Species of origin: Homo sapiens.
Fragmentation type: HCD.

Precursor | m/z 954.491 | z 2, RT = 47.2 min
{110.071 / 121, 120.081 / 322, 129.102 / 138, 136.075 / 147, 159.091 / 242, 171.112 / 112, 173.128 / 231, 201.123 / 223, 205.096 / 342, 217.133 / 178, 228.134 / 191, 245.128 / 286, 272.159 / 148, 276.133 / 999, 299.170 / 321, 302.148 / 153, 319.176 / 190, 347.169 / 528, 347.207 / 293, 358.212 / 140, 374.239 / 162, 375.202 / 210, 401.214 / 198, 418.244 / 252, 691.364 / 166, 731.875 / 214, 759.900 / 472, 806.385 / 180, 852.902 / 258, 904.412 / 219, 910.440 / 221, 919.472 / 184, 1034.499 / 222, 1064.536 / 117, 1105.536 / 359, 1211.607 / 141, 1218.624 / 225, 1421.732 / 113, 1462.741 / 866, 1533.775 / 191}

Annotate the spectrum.
m/z 374.239: y4
m/z 691.364: y7 +TTD
m/z 806.385: y8 +D
m/z 919.472: y9 +L
m/z 1034.499: y10 +D
m/z 1105.536: y11 +A
m/z 1218.624: y12 +L
m/z 1462.741: y14 +PF
m/z 731.875: y14^2
m/z 1533.775: y15 +A
m/z 205.096: b2 +FG
m/z 276.133: b3 +A
m/z 375.202: b4 +V
m/z 129.102: y1-H2O
m/z 347.207: a4
m/z 171.112: int AV
m/z 217.133: int PF-CO
m/z 228.134: int GAV
m/z 245.128: int PF
m/z 299.170: int GAVA
m/z 358.212: int PFL
m/z 120.081: Imm-F

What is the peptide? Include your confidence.
1. FGAVAPFLADLDTTDGLGK - 99%

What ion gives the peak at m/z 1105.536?
Ion: y11. m/z: 1105.536. Corresponds to the last 11 residues (ADLDTTDGLGK), charge 1+.

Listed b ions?
b2, b3 and b4.

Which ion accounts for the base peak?
The identity of the m/z 276.133 peak is b3: the first 3 residues (FGA), charge 1+.